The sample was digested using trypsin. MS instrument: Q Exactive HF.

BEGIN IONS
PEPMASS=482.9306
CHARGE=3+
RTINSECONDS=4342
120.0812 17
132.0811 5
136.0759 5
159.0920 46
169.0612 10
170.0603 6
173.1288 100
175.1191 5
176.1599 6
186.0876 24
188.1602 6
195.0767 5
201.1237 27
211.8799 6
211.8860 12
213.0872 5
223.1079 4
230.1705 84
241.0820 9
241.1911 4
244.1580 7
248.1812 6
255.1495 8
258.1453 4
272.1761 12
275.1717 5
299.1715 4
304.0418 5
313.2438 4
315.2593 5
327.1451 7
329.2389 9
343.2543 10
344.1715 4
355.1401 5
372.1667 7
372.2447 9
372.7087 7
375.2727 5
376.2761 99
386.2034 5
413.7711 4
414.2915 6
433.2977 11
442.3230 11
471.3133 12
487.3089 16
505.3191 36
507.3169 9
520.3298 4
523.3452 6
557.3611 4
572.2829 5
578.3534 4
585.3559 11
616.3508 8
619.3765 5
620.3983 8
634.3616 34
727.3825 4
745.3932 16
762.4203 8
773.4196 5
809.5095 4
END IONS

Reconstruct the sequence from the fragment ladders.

With a charge of 3+, the precursor at m/z 482.9306 amounts to 1445.770 Da as a neutral molecule.

Stepping through the y ions from the C-terminus, beginning from water plus a proton (19.018):
y1 376.2761: +357.2583 = K(+229.16)
y2 505.3191: +129.0430 = E
y3 634.3616: +129.0425 = E
y4 762.4203: +128.0587 = Q
Gap between the last y ion and the whole peptide (MH+): 684.36 = residues not identified by this step

Take a proton (1.007) as the start and read the b series from the N-terminus:
b2 201.1237: +200.1164 = a gap that may be L/I + S, or T + V (this step gives no order)
b3 258.1453: +57.0216 = G
b4 386.2034: +128.0581 = Q
b5 572.2829: +186.0795 = W

b 572.2829 plus y 762.4203 differs from the neutral mass plus two protons by 113.08 = L/I

Together the steps give (200.1164 Da)GQWLQEEK[+229.1629], with each open stretch written as its mass. Any L could be I.

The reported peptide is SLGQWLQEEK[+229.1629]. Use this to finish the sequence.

SL weighs 200.116, for the gap of 200.1164.
Total: 1445.772 Da calculated, 1445.770 Da from the precursor.

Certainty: secure, 99%
Fragment annotation: 159.0920 -> Imm-W | 173.1288 -> a2 | 186.0876 -> int. GQ | 201.1237 -> b2 | 230.1705 -> tag ion | 244.1580 -> y2-H2O++ | 258.1453 -> b3 | 299.1715 -> int. LGQ | 372.1667 -> int. GQW | 372.7087 -> y4-H2O++ | 376.2761 -> y1 | 386.2034 -> b4 | 487.3089 -> y2-H2O | 505.3191 -> y2 | 572.2829 -> b5 | 616.3508 -> y3-H2O | 634.3616 -> y3 | 745.3932 -> y4-NH3 | 762.4203 -> y4